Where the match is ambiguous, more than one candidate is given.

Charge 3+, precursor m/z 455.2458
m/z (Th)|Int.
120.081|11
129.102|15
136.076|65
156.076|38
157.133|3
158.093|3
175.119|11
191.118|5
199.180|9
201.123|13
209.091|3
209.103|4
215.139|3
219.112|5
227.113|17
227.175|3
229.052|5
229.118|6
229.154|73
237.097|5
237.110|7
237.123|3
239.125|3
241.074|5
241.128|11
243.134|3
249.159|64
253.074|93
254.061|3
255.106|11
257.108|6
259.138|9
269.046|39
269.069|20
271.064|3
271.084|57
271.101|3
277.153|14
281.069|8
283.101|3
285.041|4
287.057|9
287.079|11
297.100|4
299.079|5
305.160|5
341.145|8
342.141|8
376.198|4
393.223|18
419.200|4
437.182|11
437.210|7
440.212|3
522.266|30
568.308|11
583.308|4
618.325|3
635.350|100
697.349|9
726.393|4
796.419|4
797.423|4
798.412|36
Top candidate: DLKPENVLLDAH
How sure: highly likely
Modified residues: none
Elemental formula: C60H98N16O20
Theoretical neutral mass: 1362.7143 Da
Explained intensity: 13%
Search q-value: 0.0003
Measured neutral mass: 1362.716 Da
Cleavage: one end was not made by the enzyme
Order taken from the database: D1-L2, K3-E5
Peak assignments: 156.076 [y1], 227.113 [y2], 201.123 [a2], 568.308 [y5], 697.349 [b6], 342.141 [y3], 437.210 [y4-H2O], 229.118 [b2], 219.112 [y4-H2O++], 796.419 [b7], 583.308 [b5], 209.103 [y2-H2O]

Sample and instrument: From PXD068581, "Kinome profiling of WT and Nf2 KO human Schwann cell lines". The sample derives from Homo sapiens. Recorded for this sample: strain: hTERT ipn02.3 2lambda Schwann cell line; material: cultured Schwann cells; genotype: NF2 knockout; clone: NF2 knockout clone 3; medium: DMEM with 10% fetal bovine serum; extract: multiplexed kinase inhibitor bead (MIB) enrichment. Proteins were proteolysed with trypsin. The measurements used Q Exactive HF as the mass spectrometer and HCD for fragmentation.